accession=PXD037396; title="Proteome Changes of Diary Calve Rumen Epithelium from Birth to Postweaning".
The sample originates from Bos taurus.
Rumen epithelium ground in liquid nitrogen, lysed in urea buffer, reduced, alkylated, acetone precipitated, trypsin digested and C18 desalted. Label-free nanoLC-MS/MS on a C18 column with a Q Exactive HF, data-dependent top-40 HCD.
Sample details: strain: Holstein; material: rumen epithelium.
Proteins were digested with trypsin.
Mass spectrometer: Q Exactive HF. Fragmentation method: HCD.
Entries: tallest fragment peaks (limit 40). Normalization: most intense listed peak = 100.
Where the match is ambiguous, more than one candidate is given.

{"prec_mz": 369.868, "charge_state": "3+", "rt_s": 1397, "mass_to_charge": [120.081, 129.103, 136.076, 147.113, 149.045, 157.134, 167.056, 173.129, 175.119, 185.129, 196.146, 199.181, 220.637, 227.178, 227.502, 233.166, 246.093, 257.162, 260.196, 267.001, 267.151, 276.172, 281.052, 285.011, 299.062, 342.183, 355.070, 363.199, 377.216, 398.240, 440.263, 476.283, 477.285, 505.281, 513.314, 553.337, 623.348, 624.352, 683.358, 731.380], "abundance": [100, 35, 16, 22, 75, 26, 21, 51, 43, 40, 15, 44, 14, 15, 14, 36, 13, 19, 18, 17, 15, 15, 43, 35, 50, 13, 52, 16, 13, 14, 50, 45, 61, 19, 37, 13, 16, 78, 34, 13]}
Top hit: FKTPEMNIK (near certain)
PTMs: none
Formula: C50H82N12O14S
Theoretical neutral mass: 1106.5794 Da
Matched intensity: 19%
Bond coverage: 5 of 8
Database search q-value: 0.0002
Protein match: AHNAK nucleoprotein (AHNAK, A0A3Q1NE82)
Residues: 3003-3011
Taxon: Bos taurus
Order not shown by the fragments: F1-K2, P4-E5, M6-N7
Ions assigned: {"immonium F": 120.08, "y1-18": 129.10, "y1": 147.11, "y2": 260.20, "b2": 276.17, "b3": 377.22, "y4": 505.28, "y6": 731.38}